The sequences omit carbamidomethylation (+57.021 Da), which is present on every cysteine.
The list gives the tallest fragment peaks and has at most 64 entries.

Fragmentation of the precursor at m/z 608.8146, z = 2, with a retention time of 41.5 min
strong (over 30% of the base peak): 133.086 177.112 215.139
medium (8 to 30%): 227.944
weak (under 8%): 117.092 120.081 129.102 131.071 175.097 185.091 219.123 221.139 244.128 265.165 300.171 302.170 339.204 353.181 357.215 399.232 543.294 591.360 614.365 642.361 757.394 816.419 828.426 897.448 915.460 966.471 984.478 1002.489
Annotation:
215.14,y2 +PV
302.17,y3 +S
244.13,b2 +DK
357.22,b3 +L
543.29,b4 +W
642.36,b5 +V
757.39,b6 +D
828.43,b7 +A
915.46,b8 +S
1002.49,b9 +S
339.20,b3-H2O
897.45,b8-H2O
984.48,b9-H2O
614.37,a5
Candidate peptides:
#1 DKLWVDASSPV	almost certain
Modifications: none
Chemical formula: C55H85N13O18
Precursor error: +0.9 ppm
Explained intensity: 24%
Cleavages seen: 8 of 10
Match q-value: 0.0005
Cleavage: one end was not made by the enzyme
Order not shown by the fragments: D1-K2, P10-V11

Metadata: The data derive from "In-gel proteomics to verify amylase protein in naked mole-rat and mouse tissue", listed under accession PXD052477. The study's record names Mus musculus and Heterocephalus glaber. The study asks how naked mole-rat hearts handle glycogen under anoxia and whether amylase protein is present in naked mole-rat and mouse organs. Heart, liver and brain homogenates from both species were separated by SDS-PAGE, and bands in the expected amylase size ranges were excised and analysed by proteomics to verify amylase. The sample: extract: in-gel tryptic digest. Digestion: trypsin. Spectra were recorded on Orbitrap Exploris 480 using HCD fragmentation.